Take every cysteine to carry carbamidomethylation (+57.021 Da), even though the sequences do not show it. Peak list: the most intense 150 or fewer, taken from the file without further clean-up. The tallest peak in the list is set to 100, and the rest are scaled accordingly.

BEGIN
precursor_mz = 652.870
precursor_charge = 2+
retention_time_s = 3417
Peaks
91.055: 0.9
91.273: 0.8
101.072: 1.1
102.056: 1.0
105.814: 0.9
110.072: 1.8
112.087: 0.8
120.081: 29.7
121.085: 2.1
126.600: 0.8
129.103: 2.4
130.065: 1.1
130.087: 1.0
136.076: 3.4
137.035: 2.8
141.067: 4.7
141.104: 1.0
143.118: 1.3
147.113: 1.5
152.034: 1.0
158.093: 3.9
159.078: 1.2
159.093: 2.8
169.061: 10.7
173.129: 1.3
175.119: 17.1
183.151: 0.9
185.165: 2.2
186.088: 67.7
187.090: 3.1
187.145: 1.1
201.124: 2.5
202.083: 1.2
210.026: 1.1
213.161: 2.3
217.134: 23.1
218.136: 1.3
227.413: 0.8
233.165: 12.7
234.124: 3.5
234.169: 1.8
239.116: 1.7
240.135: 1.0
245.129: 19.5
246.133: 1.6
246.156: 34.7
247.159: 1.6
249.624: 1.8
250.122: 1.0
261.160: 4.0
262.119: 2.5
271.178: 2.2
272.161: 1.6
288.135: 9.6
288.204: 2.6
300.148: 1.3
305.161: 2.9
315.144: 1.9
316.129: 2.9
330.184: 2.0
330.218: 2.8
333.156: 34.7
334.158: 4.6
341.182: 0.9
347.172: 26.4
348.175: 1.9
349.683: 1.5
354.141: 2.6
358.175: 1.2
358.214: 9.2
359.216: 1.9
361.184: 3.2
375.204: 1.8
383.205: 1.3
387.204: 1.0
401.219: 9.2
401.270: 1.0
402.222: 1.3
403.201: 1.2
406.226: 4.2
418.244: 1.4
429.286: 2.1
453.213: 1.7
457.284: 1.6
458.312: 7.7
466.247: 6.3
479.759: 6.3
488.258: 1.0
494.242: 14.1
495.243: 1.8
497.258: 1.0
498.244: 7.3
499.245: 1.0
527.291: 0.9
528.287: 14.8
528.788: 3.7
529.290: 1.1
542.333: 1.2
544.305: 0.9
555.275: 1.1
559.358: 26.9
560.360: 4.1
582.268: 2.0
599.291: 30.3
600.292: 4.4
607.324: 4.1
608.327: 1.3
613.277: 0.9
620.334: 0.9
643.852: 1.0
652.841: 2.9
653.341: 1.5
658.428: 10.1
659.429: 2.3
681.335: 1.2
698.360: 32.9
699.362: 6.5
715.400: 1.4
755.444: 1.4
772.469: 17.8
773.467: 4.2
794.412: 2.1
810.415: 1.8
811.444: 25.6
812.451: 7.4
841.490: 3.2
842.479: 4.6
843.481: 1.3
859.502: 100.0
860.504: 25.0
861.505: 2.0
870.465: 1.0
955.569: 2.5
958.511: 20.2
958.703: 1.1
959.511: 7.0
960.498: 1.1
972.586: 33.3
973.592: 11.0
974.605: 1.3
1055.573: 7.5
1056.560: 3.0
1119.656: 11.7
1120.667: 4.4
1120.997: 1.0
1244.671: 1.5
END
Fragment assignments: 175.119 (y1 +R), 288.204 (y2 +I), 458.312 (y4 +GL), 559.358 (y5 +T), 658.428 (y6 +V), 772.469 (y7 +N), 859.502 (y8 +S), 972.586 (y9 +I), 1119.656 (y10 +F), 186.088 (b2 +AN), 333.156 (b3 +F), 271.178 (y2-NH3), 542.333 (y5-NH3), 755.444 (y7-NH3), 841.490 (y8-H2O), 842.479 (y8-NH3), 169.061 (b2-NH3), 315.144 (b3-H2O), 316.129 (b3-NH3), 158.093 (a2), 305.161 (a3), 141.067 (TG-H2O internal), 159.078 (TG internal), 173.129 (IS-CO internal), 201.124 (IS internal), 202.083 (SN internal), 233.165 (FI-CO internal), 234.124 (NF-CO internal), 261.160 (FI internal), 262.119 (NF internal), 272.161 (TGL internal), 375.204 (NFI internal), 112.087 (immonium R-NH3), 120.081 (immonium F), 121.085 (immonium F iso1), 187.090 (b2 iso1), 234.169 (FI-CO internal iso1), 334.158 (b3 iso1), 560.360 (y5 iso1), 659.429 (y6 iso1), 773.467 (y7 iso1), 843.481 (y8-NH3 iso1), 860.504 (y8 iso1), 861.505 (y8 iso2), 973.592 (y9 iso1), 1120.667 (y10 iso1)
Candidate: ANFISNVTGLIR
Est. probability: 99%
Runners-up: none
Chemical formula: C58H97N17O17 | Calculated monoisotopic mass: 1303.7248 Da | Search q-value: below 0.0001 | Protein match: Uncharacterized protein (FUG_LOCUS289719, A0A2H3GEV5) | Position in protein: 158-169 | Species: Gibberella zeae | Observed mass: 1303.725 Da

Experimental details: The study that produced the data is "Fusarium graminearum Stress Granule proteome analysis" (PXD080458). Sampled organism(s): Fusarium graminearum. Experimental condition: extract: stress granule-enriched fraction. The protease used was trypsin. The spectra were recorded on Q Exactive.